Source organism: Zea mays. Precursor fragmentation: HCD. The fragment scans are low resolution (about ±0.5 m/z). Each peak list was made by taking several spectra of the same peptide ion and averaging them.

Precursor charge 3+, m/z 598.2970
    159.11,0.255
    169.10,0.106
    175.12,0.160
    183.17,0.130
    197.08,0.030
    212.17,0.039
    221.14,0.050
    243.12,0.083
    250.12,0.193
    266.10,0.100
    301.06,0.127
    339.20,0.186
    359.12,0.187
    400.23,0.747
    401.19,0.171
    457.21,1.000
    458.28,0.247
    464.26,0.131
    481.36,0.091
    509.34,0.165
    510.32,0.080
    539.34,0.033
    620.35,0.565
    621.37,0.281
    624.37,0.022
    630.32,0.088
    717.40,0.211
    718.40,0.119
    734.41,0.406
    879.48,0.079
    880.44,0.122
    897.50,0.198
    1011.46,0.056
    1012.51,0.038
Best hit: GPLQLSWNYNYGPAGR (possible, 50%); else GPLQISWNYNYGPAGR (possible, 50%)
Peak assignments for the leading candidate: 159.11 is W immonium; 175.12 is y1; 250.12 is b3-H2O; 400.23 is y4; 401.19 is y4 M+1; 457.21 is y5; 458.28 is y5 M+1; 481.36 is a5; 509.34 is b5; 620.35 is y6; 621.37 is y6 M+1; 717.40 is y7-NH3; 718.40 is y7-NH3 M+1; 734.41 is y7; 880.44 is y8-NH3; 897.50 is y8; 1011.46 is y9; 1012.51 is y9 M+1